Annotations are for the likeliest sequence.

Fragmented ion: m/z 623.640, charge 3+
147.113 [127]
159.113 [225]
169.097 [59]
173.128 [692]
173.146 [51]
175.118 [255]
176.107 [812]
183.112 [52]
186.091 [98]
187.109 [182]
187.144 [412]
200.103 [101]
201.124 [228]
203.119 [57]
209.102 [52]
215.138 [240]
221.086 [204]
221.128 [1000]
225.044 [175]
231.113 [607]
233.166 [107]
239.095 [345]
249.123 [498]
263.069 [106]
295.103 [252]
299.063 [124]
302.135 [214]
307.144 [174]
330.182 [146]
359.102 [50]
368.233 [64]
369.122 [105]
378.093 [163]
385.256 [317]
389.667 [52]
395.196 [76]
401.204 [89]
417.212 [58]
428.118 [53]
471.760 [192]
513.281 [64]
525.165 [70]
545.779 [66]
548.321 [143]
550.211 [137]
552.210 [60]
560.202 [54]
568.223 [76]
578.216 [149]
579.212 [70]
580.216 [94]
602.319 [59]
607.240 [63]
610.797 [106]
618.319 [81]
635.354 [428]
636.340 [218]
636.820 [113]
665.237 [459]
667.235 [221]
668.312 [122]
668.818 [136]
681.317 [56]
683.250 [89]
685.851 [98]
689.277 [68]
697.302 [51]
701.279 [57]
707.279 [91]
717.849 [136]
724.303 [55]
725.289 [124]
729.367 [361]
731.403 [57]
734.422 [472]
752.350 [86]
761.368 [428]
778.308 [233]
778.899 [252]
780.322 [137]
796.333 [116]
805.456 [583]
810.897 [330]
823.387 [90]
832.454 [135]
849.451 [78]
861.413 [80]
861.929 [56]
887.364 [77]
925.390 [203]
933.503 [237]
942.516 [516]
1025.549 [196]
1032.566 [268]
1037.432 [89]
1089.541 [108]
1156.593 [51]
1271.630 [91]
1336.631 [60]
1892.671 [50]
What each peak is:
175.118: y1+
385.256: y3+
548.321: y4+
635.354: y5+
734.422: y6+
805.456: y7+
942.516: y8+
471.760: y8++
1089.541: y9+
610.797: y10++
668.312: y11++
717.849: y12++
761.368: y13++
810.897: y14++
861.413: y15++
249.123: b2+
368.233: y3-NH3+
618.319: y5-NH3+
1025.549: y9-CH4SO+
1156.593: y10-CH4SO+
685.851: y12-CH4SO++
729.367: y13-CH4SO++
752.350: y13-H2O++
778.899: y14-CH4SO++
231.113: b2-H2O+
330.182: b3-H2O+
417.212: b4-H2O+
221.128: a2+
302.135: internal SVD
401.204: internal VSVD
668.818: y11++ isotope
Proposed peptide: FTVSVDMM(ox)HAVSYPLR (0.70); FTVSVDM(ox)MHAVSYPLR (0.25)
Neutral mass: 1867.898 Da
Likely co-fragmented peptide: TVM(ox)DDFAQFLDTC(cam)C(cam)K (3+), giving y1+ 147.113, b2+ 201.124, y2+ 307.144, y4+ 568.223, b5+ 578.216, y5+ 683.250, y6+ 796.333

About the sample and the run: Material from Mus musculus was analysed. Sample details: genotype: wild type; material: platelet releasate; treatment: thrombin 0.5 U/ml; time: 5 min; sex: male. Digest: trypsin. Run on Q Exactive HF, fragmented with HCD.